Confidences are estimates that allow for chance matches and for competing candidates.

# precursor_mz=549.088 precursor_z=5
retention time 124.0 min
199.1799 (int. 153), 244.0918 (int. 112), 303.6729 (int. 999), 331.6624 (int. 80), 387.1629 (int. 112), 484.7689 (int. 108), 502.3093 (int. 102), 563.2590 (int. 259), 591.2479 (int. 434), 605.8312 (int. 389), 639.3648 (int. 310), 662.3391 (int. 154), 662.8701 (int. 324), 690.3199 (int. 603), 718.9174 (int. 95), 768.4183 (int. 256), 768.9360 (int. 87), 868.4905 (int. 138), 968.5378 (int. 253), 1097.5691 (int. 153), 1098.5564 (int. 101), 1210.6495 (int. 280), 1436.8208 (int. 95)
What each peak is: y(4) 502.31, y(5) 639.36, y(6) 768.42, y(8) 968.54, y(8)++ 484.77, y(9) 1097.57, y(10) 1210.65, y(10)++ 605.83, y(12) 1436.82, y(12)++ 718.92, b(3) 387.16, b(5) 591.25, b(6) 690.32, a(5) 563.26, int GEG 244.09
Putative peptide: DRN(+0.98)GFVMGEGAAVLILESLEHAQKR
ID confidence: 0.85
Could also be: none
Matched intensity: 64% | Backbone bonds with an ion: 10 of 24 | Protein's organism: Streptococcus mutans | Precursor neutral mass: 2740.404 Da | Order not fixed by the main ion series: D1-N3, G4-F5, M7-V13, S18-L19, A22-R25

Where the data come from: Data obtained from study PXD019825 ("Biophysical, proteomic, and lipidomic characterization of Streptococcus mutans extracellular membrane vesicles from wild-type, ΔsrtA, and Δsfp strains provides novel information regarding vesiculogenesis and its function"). Organism: Streptococcus mutans serotype C. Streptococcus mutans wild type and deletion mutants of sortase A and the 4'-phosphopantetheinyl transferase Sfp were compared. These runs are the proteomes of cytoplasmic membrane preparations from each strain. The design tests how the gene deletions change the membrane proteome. Proteins were digested with trypsin. Spectrometer: Q Exactive HF.